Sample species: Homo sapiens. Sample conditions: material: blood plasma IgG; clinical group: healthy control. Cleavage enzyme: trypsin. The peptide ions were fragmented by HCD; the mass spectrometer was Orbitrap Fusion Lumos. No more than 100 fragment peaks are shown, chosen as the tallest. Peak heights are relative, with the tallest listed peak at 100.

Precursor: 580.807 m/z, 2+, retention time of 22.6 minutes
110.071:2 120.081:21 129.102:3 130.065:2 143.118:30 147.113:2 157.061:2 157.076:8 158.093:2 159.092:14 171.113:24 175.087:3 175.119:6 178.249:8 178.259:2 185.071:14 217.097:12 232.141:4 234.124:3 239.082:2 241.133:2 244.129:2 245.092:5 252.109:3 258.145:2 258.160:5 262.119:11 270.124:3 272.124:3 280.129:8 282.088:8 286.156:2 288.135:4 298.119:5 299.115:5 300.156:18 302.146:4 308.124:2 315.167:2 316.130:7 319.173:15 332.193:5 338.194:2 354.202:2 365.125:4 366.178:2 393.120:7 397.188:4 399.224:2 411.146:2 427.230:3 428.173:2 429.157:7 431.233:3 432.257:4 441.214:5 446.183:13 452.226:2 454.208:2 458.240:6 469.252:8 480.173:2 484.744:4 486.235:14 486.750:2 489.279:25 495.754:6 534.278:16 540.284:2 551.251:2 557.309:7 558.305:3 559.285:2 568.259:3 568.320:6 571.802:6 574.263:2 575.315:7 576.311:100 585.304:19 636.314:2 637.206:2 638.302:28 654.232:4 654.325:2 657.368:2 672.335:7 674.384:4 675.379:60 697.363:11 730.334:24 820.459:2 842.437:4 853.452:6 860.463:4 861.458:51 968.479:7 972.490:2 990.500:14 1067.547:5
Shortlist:
* GLEWVSAIGTAG (confidence 0.30)
Neutral mass: 1159.599 Da
Ion assignments:
a2: 143.118
imm. W: 159.092
b2: 171.113
internal VSA: 258.145
b3: 300.156
a4: 458.240
b4: 486.235
a5: 557.309
precursor-H2O(2+): 571.802
b5: 585.304
b6-H2O: 654.325
b6: 672.335
y10: 990.500
b11-H2O: 1067.547